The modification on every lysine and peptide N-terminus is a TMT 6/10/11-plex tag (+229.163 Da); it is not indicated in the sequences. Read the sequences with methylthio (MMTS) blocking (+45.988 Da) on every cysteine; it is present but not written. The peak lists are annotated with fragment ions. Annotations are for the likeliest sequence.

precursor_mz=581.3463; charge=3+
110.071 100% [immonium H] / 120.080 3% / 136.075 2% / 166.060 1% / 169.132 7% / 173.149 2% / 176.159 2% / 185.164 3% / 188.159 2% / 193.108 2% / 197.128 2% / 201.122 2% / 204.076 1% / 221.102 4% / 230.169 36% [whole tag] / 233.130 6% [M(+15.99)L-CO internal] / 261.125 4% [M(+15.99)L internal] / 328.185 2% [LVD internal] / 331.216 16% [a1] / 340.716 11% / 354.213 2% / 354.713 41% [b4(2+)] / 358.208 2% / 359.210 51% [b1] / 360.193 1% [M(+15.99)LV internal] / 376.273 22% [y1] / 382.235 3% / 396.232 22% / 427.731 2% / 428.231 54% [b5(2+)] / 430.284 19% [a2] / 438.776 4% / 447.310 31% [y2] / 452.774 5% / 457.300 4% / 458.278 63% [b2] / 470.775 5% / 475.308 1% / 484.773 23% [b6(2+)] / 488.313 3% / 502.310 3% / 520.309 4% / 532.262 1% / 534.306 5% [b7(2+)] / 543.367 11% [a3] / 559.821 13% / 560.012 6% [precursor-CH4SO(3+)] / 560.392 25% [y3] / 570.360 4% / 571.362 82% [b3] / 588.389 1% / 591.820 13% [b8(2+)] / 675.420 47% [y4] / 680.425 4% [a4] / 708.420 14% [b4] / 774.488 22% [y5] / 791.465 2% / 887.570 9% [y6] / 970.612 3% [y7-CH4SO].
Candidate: EVLHM(+15.99)LVDLAK (confidence 0.99)
Chemical formula: C73[13C]8H138N16[15N]2O21S | Theoretical neutral mass: 1741.0214 Da | Mass error: -2.5 ppm | Explained intensity: 85% | Backbone bonds with an ion: 10 of 10 | Neutral mass: 1741.017 Da | Order not fixed by the main ion series: none

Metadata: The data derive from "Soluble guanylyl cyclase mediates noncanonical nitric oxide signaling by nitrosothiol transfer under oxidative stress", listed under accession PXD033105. Species in the dataset: Mus musculus and Rattus norvegicus. The protein sample was treated with trypsin for digestion. Spectra from Q Exactive HF.